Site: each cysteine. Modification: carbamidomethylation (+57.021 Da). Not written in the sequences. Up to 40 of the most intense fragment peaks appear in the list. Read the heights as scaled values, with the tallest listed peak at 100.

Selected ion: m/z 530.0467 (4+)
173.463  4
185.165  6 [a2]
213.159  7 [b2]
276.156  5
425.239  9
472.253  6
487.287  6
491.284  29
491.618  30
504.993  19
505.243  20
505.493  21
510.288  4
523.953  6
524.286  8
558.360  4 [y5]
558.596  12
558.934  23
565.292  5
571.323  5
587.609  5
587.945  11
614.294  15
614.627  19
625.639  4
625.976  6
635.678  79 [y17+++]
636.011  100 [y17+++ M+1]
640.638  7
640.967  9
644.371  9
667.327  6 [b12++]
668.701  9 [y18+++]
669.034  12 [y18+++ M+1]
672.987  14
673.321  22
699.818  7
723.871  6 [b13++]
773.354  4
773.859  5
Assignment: IVAGHEPERTNELLQLIGK 90%
Modified residues: none | Formula: C93H157N27O29 | Precursor mass error: -3.0 ppm | Matched intensity: 39% | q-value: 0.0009 | Protein match: TRAF3-interacting protein 1 (Traf3ip1, Q149C2) | Residues: 95-113 | Taxon: Mus musculus | Measured neutral mass: 2116.158 Da | Order not shown by the fragments: A3-E12, Q15-K19

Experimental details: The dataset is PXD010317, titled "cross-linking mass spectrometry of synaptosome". Species: Mus musculus. Synaptosomes/microsomes isolated by sucrose-gradient centrifugation, cross-linked with 1 mM DSSO, reduced, alkylated, Lys-C/trypsin digested, SCX fractionated; C18 reversed-phase LC on Orbitrap with CID-MS2-MS3-ETD-MS2 acquisition. Sample details: run type: fraction series; strain: C57BL/6; material: hippocampus; extract: synaptosome fraction; treatment: DSSO cross-linking; fraction: SCX fraction 18. Peptides were produced with trypsin as the protease. The instrument was LTQ Orbitrap Elite, and the fragmentation method was CID.